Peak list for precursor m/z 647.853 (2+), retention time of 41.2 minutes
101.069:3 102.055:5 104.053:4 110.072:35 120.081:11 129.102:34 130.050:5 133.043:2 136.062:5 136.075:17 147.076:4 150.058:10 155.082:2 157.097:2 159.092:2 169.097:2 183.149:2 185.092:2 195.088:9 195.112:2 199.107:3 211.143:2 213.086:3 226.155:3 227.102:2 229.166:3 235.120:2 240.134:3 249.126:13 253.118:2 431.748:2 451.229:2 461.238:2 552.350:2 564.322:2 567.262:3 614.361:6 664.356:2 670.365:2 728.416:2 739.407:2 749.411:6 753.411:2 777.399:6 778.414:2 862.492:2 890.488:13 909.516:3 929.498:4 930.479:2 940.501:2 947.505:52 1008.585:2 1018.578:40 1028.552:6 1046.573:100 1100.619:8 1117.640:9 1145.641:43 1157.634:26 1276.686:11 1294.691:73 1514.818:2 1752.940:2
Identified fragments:
- y(1), 150.06
- y(2), 249.13
- y(10), 1100.62
- y(11), 1157.63
- b(2), 195.09
- b(5), 567.26
- b(7), 777.40
- b(8), 890.49
- b(9), 947.51
- b(10), 1046.57
- b(11), 1145.64
- b(9)-H2O, 929.50
- b(9)-NH3, 930.48
- b(11)-H2O++, 564.32
- a(8), 862.49
- a(10), 1018.58
- a(11), 1117.64
- prec, 1294.69
- GV-CO internal, 129.10
- GV internal, 157.10
- PI-CO internal, 183.15
- PI internal, 211.14
- Imm-E, 102.06
- Imm-M, 104.05
- Imm-H, 110.07
Top hit: HGSERPIIGVVM
Probability correct: 99%
Lower-ranked matches: -
Chemical formula: C56H95N17O16S | Calculated mass: 1293.6863 Da | Share of listed intensity explained: 78% | Bonds covered: 8 of 11 | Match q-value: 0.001 | From protein: Gamma-glutamyl hydrolase (Ggh, Q9Z0L8) | Species: Mus musculus | Measured neutral mass: 1293.691 Da

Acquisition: Organism: Mus musculus. The study asks whether loss of the imprinted gene neuronatin (Nnat) changes the processing of insulin and other bioactive peptides in the pancreas. Pancreas peptidomes from wild type littermates and Nnat-deficient mice carrying a paternal null allele were compared. Sample details: material: pancreas; extract: peptides, guanidine HCl extraction and solid phase extraction, reduced and alkylated. These peptides were analyzed without prior protease digestion. Spectra from Q Exactive.